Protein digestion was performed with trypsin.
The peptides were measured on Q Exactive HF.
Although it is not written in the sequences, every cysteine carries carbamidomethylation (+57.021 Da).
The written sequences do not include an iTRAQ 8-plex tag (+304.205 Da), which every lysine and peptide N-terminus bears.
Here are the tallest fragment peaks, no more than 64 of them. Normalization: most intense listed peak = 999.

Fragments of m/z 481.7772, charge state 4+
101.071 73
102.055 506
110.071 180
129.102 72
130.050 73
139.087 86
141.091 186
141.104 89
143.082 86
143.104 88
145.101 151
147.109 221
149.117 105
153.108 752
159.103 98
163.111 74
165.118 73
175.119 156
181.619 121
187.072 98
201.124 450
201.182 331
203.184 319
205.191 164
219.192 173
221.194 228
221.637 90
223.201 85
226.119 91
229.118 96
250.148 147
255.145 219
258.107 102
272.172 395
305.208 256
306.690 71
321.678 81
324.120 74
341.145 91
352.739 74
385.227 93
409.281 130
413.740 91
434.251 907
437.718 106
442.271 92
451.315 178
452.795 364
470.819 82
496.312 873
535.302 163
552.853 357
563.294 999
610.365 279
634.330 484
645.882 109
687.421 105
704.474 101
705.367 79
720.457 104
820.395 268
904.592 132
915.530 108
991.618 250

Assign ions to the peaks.
175.119 -> y1 +R; 272.172 -> y2 +P; 704.474 -> y3 +K; 352.739 -> y3++; 409.281 -> y4++ +L; 904.592 -> y5 +S; 452.795 -> y5++; 991.618 -> y6 +S; 496.312 -> y6++; 552.853 -> y7++ +L; 610.365 -> y8++ +D; 645.882 -> y9++ +A; 434.251 -> b1 +E; 563.294 -> b2 +E; 634.330 -> b3 +A; 705.367 -> b4 +A; 820.395 -> b5 +D; 255.145 -> y2-NH3; 535.302 -> a2; 143.082 -> internal-AA; 187.072 -> internal-AD; 201.124 -> internal-LS; 229.118 -> internal-DL; 258.107 -> internal-AAD; 720.457 -> internal-SSLK; 102.055 -> imm(E)

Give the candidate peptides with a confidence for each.
EEAADLSSLKPR [99%]

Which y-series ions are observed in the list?
y1, y2, y3, y4, y5, y6, y7, y8 and y9.

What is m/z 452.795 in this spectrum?
The peak at m/z 452.795 is assigned to y5++, which represents the last 5 residues (SLKPR), charge 2+.